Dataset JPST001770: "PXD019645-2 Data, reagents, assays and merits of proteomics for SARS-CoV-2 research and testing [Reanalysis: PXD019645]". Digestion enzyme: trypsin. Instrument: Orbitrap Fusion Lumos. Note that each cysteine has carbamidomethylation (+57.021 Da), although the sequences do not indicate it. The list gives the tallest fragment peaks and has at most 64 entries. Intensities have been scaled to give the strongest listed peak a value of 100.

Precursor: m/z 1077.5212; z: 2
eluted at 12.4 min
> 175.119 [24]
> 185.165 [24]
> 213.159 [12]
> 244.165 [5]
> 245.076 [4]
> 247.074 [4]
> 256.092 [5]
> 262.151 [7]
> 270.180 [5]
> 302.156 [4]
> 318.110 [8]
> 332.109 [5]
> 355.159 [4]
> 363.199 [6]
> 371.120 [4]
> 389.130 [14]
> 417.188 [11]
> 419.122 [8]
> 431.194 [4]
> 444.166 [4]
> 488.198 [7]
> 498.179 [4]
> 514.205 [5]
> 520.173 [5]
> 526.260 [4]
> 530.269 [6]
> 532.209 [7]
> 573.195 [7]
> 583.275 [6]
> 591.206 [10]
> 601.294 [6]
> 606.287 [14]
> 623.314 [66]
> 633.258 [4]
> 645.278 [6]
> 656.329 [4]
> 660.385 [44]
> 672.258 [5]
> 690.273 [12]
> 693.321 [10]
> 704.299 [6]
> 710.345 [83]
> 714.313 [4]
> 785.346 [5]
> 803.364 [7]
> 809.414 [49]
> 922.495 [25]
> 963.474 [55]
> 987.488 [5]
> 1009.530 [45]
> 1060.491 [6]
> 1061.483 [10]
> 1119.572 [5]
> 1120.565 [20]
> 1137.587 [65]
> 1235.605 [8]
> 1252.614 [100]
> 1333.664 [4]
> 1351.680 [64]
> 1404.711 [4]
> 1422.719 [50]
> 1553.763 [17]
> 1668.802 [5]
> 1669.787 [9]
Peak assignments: 175.12 [y1] | 185.17 [a2] | 213.16 [b2] | 245.08 [internal ED] | 247.07 [internal DM] | 262.15 [y2] | 270.18 [b3] | 318.11 [internal DMA] | 332.11 [internal SED] | 363.20 [y3] | 389.13 [internal GSED] | 526.26 [y4] | 583.28 [b6-H2O] | 606.29 [y5-NH3] | 623.31 [y5] | 693.32 [y6-NH3] | 710.35 [y6] | 714.31 [b7-H2O] | 785.35 [b8-H2O] | 803.36 [b8] | 809.41 [y7] | 922.50 [y8] | 1009.53 [y9] | 1119.57 [y10-H2O] | 1120.57 [y10-NH3] | 1137.59 [y10] | 1252.61 [y11] | 1333.66 [y12-H2O] | 1351.68 [y12] | 1404.71 [y13-H2O] | 1422.72 [y13] | 1553.76 [y14] | 1668.80 [y15]
First choice: LVGSEDMAVDQSIVSPYTSR
P(correct): 99%
Not ruled out: none
PTMs: none | Calculated mass: 2153.0310 Da | Cleavages seen: 17 of 19 | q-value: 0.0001